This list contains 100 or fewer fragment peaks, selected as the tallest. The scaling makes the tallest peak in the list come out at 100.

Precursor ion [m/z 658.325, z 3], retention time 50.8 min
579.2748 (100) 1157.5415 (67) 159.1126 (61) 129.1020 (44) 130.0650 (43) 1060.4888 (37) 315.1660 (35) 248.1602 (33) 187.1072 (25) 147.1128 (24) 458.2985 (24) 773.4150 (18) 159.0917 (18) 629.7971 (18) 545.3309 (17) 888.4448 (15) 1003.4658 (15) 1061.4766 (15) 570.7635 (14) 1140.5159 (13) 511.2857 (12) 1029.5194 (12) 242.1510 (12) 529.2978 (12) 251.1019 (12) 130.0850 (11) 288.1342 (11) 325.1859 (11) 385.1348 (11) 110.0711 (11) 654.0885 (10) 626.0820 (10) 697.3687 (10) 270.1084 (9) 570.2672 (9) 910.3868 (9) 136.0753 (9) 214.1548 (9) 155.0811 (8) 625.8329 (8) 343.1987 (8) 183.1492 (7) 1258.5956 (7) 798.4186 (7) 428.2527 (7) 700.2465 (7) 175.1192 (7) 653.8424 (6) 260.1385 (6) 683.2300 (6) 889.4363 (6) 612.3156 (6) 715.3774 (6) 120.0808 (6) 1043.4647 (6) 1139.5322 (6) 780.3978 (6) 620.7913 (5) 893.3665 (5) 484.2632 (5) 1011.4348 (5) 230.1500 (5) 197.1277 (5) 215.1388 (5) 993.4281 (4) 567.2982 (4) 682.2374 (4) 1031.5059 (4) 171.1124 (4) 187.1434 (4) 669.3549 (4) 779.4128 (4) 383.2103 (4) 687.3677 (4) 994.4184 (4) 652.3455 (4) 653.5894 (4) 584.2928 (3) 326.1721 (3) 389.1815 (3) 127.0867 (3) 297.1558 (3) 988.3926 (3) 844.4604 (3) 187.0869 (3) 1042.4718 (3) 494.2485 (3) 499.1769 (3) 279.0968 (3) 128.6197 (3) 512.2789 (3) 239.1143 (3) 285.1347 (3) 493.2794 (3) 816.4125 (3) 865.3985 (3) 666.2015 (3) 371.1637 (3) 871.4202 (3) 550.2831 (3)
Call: SVQLTWTPGDDNNSPITK
Reliability: 99%
Elemental formula: C85H133N23O31; Theoretical neutral mass: 1971.9538 Da; Explained intensity: 72%; Cleavages seen: 14 of 17; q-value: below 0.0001; Protein match: Neuronal cell adhesion molecule (Nrcam, Q810U4); Protein positions: 656-673; Organism: Mus musculus; Order not shown by the fragments: S1-V2, P15-I16
Peak identities:
mz,ion
147.11,y1
248.16,y2
458.30,y4
545.33,y5
773.42,y7
888.44,y8
1003.47,y9
1060.49,y10
1157.54,y11
579.27,y11(2+)
1258.60,y12
629.80,y12(2+)
187.11,b2
315.17,b3
428.25,b4
529.30,b5
715.38,b6
129.10,y1-H2O
130.09,y1-NH3
230.15,y2-H2O
871.42,y8-NH3
1042.47,y10-H2O
1043.46,y10-NH3
1139.53,y11-H2O
1140.52,y11-NH3
570.27,y11-H2O(2+)
570.76,y11-NH3(2+)
620.79,y12-H2O(2+)
297.16,b3-H2O
511.29,b5-H2O
697.37,b6-H2O
798.42,b7-H2O
159.11,a2
127.09,PG-CO internal
155.08,PG internal
187.14,LT-CO internal
197.13,LT-H2O internal
214.15,QL-CO internal
215.14,LT internal
242.15,QL internal
260.14,TW-CO internal
270.11,PGD internal
288.13,TW internal
325.19,QLT-H2O internal
343.20,QLT internal
385.13,PGDD internal
389.18,TWT internal
499.18,PGDDN internal
159.09,Imm-W

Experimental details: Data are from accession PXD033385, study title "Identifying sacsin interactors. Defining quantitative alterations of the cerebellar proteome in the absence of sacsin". The study covers Homo sapiens and Mus musculus. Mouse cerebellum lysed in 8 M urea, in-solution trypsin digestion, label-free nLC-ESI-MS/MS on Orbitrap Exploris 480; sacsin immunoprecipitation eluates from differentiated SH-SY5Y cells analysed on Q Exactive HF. The sample: strain: C57BL/6; material: cerebellum; genotype: wild type; extract: whole tissue lysate (8 M urea); method: Orbitrap Exploris 480. Cleavage enzyme: trypsin. The fragments were produced by HCD.